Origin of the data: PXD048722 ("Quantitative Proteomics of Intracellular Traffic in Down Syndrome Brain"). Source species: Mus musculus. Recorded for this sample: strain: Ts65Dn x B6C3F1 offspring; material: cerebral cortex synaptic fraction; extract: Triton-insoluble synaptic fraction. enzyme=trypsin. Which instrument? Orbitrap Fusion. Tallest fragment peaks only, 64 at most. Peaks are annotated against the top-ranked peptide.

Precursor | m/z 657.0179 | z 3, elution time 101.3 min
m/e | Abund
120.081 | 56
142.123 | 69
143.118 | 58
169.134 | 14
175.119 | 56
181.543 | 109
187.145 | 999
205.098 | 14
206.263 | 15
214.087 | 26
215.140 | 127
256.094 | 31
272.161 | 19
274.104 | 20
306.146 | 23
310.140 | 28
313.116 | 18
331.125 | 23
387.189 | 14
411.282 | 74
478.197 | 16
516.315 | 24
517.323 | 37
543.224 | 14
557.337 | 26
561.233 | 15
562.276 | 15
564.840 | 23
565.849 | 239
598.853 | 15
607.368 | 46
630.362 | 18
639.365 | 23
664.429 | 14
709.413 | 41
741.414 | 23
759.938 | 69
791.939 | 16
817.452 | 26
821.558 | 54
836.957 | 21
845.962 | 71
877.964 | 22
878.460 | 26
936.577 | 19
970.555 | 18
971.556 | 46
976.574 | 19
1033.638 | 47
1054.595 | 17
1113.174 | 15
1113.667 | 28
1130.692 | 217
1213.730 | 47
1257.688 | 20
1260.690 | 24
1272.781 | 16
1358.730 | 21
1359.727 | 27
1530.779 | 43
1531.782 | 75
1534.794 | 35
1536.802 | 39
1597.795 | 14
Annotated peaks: 175.12 y1 +R, 821.56 y4 +K[TMTpro]IT, 411.28 y4++, 936.58 y5 +D, 1033.64 y6 +P, 517.32 y6++, 1130.69 y7 +P, 565.85 y7++, 639.37 y8++ +M[Oxidation], 741.41 y10++ +GF, 791.94 y11++ +T, 877.96 y13++ +GD, 215.14 b2 +TL, 272.16 b3 +G, 387.19 b4 +D, 1113.67 y7-NH3, 557.34 y7-NH3++, 1213.73 y8-CH4SO, 1260.69 y8-NH3, 607.37 y8-CH4SO++, 630.36 y8-H2O++, 709.41 y10-CH4SO++, 759.94 y11-CH4SO++, 845.96 y13-CH4SO++, 187.15 a2, 205.10 GF internal, 256.09 GDT-H2O internal, 274.10 GDT internal, 306.15 TGF internal, 310.14 PPD internal, 331.13 GDTG internal, 120.08 imm. F, 878.46 y13++ isotope
First choice: TLGDTGFM[Oxidation]PPDK[TMTpro]ITR
Estimated probability: 0.99
Chemical formula: C80[13C]7H142N20[15N]2O27S; Error: +0.4 ppm; Explained intensity: 74%; Bond coverage: 10 of 14